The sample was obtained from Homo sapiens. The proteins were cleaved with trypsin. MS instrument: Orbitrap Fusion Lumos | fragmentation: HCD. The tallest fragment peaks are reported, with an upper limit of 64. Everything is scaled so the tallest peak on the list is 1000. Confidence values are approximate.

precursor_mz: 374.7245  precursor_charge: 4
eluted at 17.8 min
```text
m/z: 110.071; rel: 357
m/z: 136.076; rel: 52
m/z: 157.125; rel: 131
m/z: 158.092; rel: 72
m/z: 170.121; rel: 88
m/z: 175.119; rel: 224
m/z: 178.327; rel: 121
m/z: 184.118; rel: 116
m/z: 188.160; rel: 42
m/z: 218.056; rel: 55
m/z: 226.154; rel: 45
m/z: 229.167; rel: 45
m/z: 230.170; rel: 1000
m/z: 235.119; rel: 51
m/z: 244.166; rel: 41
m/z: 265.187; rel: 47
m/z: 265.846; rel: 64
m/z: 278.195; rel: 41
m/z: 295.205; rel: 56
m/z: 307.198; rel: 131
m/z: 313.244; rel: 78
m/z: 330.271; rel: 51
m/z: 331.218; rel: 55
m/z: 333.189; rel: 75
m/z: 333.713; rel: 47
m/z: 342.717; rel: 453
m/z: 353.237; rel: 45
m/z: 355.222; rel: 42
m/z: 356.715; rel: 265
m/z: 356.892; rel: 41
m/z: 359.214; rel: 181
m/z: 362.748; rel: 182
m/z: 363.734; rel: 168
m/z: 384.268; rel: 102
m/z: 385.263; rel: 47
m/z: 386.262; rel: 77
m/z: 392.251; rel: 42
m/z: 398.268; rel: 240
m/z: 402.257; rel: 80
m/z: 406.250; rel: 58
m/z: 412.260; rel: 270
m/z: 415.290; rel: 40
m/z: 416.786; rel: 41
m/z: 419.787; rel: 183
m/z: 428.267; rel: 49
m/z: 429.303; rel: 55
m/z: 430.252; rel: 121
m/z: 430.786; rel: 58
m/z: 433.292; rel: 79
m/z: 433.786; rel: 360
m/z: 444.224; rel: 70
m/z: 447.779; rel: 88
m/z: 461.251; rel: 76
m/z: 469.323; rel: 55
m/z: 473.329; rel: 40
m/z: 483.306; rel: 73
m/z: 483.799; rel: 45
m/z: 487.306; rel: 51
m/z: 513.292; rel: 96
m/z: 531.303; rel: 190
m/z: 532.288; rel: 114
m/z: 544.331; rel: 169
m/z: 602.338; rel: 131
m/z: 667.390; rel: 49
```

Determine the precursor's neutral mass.
The calculation (m/z − 1.00728) × 4 returns 1494.869 Da.

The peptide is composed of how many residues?
Number of residues: 10.

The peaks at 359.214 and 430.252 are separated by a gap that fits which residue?
A gap of 71.038 fits alanine (A), residue mass 71.037.

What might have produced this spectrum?
[TMT6plex]-EATAAPHGK[TMT6plex]R
Probability: 99%

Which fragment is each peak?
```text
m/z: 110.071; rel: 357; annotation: imm(H)
m/z: 136.076; rel: 52; annotation: ?
m/z: 157.125; rel: 131; annotation: ?
m/z: 158.092; rel: 72; annotation: y1-NH3
m/z: 170.121; rel: 88; annotation: ?
m/z: 175.119; rel: 224; annotation: y1
m/z: 178.327; rel: 121; annotation: ?
m/z: 184.118; rel: 116; annotation: ?
m/z: 188.160; rel: 42; annotation: ?
m/z: 218.056; rel: 55; annotation: ?
m/z: 226.154; rel: 45; annotation: ?
m/z: 229.167; rel: 45; annotation: ?
m/z: 230.170; rel: 1000; annotation: whole tag
m/z: 235.119; rel: 51; annotation: ?
m/z: 244.166; rel: 41; annotation: ?
m/z: 265.187; rel: 47; annotation: ?
m/z: 265.846; rel: 64; annotation: ?
m/z: 278.195; rel: 41; annotation: ?
m/z: 295.205; rel: 56; annotation: y3++
m/z: 307.198; rel: 131; annotation: ?
m/z: 313.244; rel: 78; annotation: ?
m/z: 330.271; rel: 51; annotation: ?
m/z: 331.218; rel: 55; annotation: a1
m/z: 333.189; rel: 75; annotation: ?
m/z: 333.713; rel: 47; annotation: ?
m/z: 342.717; rel: 453; annotation: ?
m/z: 353.237; rel: 45; annotation: ?
m/z: 355.222; rel: 42; annotation: y4-NH3++
m/z: 356.715; rel: 265; annotation: ?
m/z: 356.892; rel: 41; annotation: ?
m/z: 359.214; rel: 181; annotation: b1
m/z: 362.748; rel: 182; annotation: ?
m/z: 363.734; rel: 168; annotation: y4++
m/z: 384.268; rel: 102; annotation: ?
m/z: 385.263; rel: 47; annotation: ?
m/z: 386.262; rel: 77; annotation: ?
m/z: 392.251; rel: 42; annotation: ?
m/z: 398.268; rel: 240; annotation: ?
m/z: 402.257; rel: 80; annotation: a2
m/z: 406.250; rel: 58; annotation: ?
m/z: 412.260; rel: 270; annotation: y5++
m/z: 415.290; rel: 40; annotation: ?
m/z: 416.786; rel: 41; annotation: ?
m/z: 419.787; rel: 183; annotation: ?
m/z: 428.267; rel: 49; annotation: ?
m/z: 429.303; rel: 55; annotation: ?
m/z: 430.252; rel: 121; annotation: b2
m/z: 430.786; rel: 58; annotation: ?
m/z: 433.292; rel: 79; annotation: ?
m/z: 433.786; rel: 360; annotation: ?
m/z: 444.224; rel: 70; annotation: ?
m/z: 447.779; rel: 88; annotation: y6++
m/z: 461.251; rel: 76; annotation: ?
m/z: 469.323; rel: 55; annotation: ?
m/z: 473.329; rel: 40; annotation: ?
m/z: 483.306; rel: 73; annotation: ?
m/z: 483.799; rel: 45; annotation: ?
m/z: 487.306; rel: 51; annotation: ?
m/z: 513.292; rel: 96; annotation: b3-H2O
m/z: 531.303; rel: 190; annotation: b3
m/z: 532.288; rel: 114; annotation: ?
m/z: 544.331; rel: 169; annotation: ?
m/z: 602.338; rel: 131; annotation: b4
m/z: 667.390; rel: 49; annotation: ?
```

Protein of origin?
Ubiquitin carboxyl-terminal hydrolase 36 (USP36, Q9P275), residues 835 to 844.

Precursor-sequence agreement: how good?
The calculated m/z equals 374.7241; accordingly, the error equals +1.1 ppm.